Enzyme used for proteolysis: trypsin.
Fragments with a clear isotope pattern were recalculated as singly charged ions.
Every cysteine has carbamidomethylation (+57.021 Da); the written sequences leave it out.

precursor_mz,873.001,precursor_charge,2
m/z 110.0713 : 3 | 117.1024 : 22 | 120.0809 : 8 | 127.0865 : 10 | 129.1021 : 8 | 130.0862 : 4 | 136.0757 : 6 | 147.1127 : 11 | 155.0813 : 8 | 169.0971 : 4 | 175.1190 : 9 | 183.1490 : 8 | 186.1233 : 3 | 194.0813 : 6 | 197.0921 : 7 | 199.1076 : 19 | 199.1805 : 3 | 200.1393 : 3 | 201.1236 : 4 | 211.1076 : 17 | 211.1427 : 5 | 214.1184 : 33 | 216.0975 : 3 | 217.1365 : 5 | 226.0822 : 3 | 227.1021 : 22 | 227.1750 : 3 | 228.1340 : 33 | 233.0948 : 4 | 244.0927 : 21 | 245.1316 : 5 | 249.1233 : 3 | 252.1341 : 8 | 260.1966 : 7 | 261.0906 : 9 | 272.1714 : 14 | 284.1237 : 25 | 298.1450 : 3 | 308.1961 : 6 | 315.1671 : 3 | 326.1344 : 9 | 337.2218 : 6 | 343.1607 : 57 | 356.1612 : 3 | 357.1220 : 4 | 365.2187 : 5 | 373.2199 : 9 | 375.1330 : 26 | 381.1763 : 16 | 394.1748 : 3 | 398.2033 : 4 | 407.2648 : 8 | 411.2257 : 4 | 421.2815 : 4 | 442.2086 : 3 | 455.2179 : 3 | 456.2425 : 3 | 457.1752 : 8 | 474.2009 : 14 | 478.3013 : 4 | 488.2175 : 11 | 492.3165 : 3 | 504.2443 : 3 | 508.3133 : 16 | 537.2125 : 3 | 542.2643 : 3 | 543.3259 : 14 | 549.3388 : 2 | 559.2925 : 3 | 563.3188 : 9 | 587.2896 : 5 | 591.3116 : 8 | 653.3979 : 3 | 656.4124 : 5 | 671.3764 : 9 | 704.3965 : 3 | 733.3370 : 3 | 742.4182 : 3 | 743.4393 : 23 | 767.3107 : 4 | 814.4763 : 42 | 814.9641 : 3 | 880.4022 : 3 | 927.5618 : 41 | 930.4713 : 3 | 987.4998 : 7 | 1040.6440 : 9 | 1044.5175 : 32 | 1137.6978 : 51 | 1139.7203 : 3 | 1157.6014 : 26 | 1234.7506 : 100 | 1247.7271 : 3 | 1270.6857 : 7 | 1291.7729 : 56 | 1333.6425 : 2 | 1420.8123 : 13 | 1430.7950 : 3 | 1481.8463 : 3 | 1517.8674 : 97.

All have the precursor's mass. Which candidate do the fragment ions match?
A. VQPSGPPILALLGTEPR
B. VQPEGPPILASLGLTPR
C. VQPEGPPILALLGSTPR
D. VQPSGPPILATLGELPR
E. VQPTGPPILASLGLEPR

VQPEGPPILASLGLTPR, choice B. Matched b and y ions stand at 6 for A, 15 for B, 13 for C, 5 for D and 5 for E.

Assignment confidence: 99%
Matched peaks:
127.0865 → GP-CO internal
155.0813 → GP internal
175.1190 → y1
183.1490 → PI-CO internal
199.1076 → TP internal
199.1805 → IL-CO internal
200.1393 → a2
201.1236 → SL internal
211.1076 → b2-NH3
211.1427 → PI internal
227.1021 → PE internal
227.1750 → IL internal
228.1340 → b2
252.1341 → GPP internal
272.1714 → y2
284.1237 → PEG internal
308.1961 → PPI internal
365.2187 → GPPI internal
373.2199 → y3
381.1763 → PEGP internal
421.2815 → PPIL internal
492.3165 → PPILA internal
543.3259 → y5
591.3116 → PEGPPI internal
656.4124 → y6
743.4393 → y7
814.4763 → y8
927.5618 → y9
1040.6440 → y10
1137.6978 → y11
1234.7506 → y12
1291.7729 → y13
1420.8123 → y14
1517.8674 → y15